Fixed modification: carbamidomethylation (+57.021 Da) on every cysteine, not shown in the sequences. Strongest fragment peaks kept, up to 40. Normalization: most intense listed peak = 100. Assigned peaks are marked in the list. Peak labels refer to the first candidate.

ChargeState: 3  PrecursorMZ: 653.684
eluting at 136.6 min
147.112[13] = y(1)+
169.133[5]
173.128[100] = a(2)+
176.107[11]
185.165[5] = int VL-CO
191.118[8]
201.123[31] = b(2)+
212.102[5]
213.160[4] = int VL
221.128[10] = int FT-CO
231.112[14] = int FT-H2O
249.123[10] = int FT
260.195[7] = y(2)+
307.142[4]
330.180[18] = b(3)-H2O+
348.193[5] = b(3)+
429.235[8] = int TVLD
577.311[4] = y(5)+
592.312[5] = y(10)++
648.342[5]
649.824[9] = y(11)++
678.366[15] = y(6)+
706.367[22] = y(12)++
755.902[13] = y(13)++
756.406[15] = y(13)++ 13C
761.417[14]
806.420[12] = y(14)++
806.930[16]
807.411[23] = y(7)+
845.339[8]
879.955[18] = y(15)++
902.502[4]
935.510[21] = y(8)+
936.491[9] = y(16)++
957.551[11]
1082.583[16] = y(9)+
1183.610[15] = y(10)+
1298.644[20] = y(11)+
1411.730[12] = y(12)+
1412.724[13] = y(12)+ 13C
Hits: {"SLFTVLDTFKETTDTIK": "99%"}
Modifications: none
Chemical formula: C89H143N19O30
Matched intensity: 84%
Backbone bonds with an ion: 14 of 16
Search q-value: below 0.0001
Taxon: Mytilus edulis
Measured neutral mass: 1958.030 Da
Residues the ladder does not order: T13-T15

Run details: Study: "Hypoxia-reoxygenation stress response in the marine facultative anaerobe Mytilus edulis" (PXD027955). In terms of species, the sample is from Mytilus edulis. The sample: material: digestive gland mitochondria; extract: phosphoprotein enrichment; treatment: normoxic control. For digestion, trypsin was used. Spectra were acquired on Q Exactive.